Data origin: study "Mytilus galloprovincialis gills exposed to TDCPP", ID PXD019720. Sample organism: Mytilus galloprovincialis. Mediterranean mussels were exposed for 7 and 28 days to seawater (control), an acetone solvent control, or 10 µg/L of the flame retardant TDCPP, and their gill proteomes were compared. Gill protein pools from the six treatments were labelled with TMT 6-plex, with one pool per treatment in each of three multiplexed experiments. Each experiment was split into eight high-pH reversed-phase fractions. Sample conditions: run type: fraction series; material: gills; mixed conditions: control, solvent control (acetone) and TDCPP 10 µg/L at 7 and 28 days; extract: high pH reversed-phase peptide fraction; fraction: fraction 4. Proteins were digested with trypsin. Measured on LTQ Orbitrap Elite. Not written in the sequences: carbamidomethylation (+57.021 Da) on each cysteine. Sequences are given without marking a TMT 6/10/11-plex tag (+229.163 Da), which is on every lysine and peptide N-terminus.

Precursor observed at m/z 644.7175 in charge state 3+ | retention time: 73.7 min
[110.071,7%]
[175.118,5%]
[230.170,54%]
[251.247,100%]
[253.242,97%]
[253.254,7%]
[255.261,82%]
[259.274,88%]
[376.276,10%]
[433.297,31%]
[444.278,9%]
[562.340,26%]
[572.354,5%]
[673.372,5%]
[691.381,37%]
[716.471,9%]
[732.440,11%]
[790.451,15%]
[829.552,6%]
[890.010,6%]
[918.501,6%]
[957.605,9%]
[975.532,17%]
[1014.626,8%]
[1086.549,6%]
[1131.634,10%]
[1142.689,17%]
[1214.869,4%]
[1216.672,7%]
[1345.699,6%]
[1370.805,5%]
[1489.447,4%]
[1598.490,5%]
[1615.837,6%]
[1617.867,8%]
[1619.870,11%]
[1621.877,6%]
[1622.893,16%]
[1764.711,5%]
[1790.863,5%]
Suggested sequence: KELQGQVEEGK
Confidence: high
Molecular formula: C76[13C]12H149N18[15N]3O26
Error: +0.5 ppm
Share of listed intensity explained: 35%
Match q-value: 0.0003
Protein: Peroxin-19 (MGAL_10B046529, A0A8B6H8H9)
Location: 378-388
Species: Mytilus galloprovincialis
Annotation: {"y1": 376.276, "y2": 433.297, "y3": 562.340, "y4": 691.381, "y5": 790.451, "y6": 918.501, "y7": 975.532, "y9": 1216.672, "b2": 716.471, "b3": 829.552, "b4": 957.605, "b5": 1014.626, "b6": 1142.689, "b8": 1370.805, "y4-H2O": 673.372, "y8-NH3": 1086.549, "cleaved tag": 230.170}